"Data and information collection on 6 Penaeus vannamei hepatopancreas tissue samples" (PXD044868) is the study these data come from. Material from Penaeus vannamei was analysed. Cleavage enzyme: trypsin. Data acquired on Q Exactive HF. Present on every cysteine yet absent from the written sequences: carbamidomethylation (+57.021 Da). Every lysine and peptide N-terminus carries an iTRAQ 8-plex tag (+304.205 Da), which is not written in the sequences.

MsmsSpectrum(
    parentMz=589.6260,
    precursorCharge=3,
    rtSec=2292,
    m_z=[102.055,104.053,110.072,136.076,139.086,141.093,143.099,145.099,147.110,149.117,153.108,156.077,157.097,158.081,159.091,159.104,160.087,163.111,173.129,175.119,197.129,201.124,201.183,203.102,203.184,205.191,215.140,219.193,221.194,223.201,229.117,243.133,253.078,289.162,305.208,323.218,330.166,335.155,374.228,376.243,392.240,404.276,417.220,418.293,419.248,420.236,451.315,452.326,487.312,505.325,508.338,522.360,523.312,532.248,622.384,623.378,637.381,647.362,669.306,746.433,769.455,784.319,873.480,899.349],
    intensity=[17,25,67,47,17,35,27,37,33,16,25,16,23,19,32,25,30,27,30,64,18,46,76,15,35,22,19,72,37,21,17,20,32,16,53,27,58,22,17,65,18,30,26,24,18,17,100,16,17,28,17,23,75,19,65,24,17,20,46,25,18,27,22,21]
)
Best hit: AFVFVDN[Deamidated]HDNQR - 0.99
Modified residues: deamidation on N7; Monoisotopic mass: 1765.8691 Da; Intensity explained: 26%; Backbone bonds with an ion: 10 of 11; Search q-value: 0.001; Neutral mass: 1765.856 Da; Residues the ladder does not order: N10-Q11
Interpreted peaks:
imm. H: 110.072
y1: 175.119
y5(2+): 335.155
b1: 376.243
y3: 417.220
b2: 523.312
y4: 532.248
b3: 622.384
y5: 669.306
b4: 769.455
y6: 784.319
y7: 899.349